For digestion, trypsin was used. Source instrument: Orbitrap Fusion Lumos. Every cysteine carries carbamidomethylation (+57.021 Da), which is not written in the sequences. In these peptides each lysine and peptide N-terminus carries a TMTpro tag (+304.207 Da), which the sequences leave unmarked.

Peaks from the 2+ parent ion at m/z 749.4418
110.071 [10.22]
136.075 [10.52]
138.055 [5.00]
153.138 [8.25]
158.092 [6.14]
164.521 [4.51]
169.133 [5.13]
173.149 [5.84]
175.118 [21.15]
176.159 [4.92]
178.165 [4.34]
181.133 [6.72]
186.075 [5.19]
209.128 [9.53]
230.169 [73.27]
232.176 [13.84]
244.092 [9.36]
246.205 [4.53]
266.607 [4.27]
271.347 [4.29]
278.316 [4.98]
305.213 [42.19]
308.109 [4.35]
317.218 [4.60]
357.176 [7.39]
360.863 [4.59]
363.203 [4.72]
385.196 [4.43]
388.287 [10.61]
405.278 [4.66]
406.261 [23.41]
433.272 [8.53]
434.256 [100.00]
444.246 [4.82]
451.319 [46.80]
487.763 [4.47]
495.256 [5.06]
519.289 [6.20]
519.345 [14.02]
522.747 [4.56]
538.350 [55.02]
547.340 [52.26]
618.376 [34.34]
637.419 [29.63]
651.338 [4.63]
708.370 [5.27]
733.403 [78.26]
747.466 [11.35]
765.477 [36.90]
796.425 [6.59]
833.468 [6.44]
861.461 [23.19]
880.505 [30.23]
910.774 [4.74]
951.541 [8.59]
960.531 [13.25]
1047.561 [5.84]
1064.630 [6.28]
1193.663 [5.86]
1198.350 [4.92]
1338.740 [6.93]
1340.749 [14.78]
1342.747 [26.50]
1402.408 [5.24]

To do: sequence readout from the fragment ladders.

Converting the precursor at m/z 749.4418 (2+) to neutral mass gives 1496.869 Da.

y series | from C-terminus | start H2O + H+ (19.018):
y1 451.319: +432.301 = K(+304.21)
y2 538.350: +87.031 = S
y3 637.419: +99.069 = V
y4 765.477: +128.058 = Q
y5 880.505: +115.028 = perhaps D
y6 951.541: +71.036 = A
y7 1064.630: +113.089 = L/I
Going from the last y ion to the whole peptide (MH+): 433.25 = E with the terminal +304.21

Reading the b ions from the N-terminus, with a proton (1.007) as the start:
b1 434.256: +433.249 = E with the terminal +304.21
b2 547.340: +113.084 = L/I
b3 618.376: +71.036 = A
b4 733.403: +115.027 = perhaps D
b5 861.461: +128.058 = Q
b6 960.531: +99.070 = V
b7 1047.561: +87.030 = S
Last b ion to whole peptide (MH+, less water): 432.30 = K(+304.21)

What the steps support is ELA<gap 115.027>QVSK; they leave the rest open. L = Leu or Ile.

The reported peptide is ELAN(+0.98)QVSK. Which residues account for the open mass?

Gap 115.027 -> N(+0.98) (115.027)
The whole peptide comes to 1496.870 Da, against 1496.869 measured.

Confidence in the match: near certain
Peak identities: 244.092 (int(N(+0.98)Q)) | 305.213 (tag ion) | 406.261 (a1) | 434.256 (b1) | 451.319 (y1) | 519.345 (a2) | 538.350 (y2) | 547.340 (b2) | 618.376 (b3) | 637.419 (y3) | 733.403 (b4) | 747.466 (y4-H2O) | 765.477 (y4) | 833.468 (a5) | 861.461 (b5) | 880.505 (y5) | 951.541 (y6) | 960.531 (b6) | 1047.561 (b7) | 1064.630 (y7)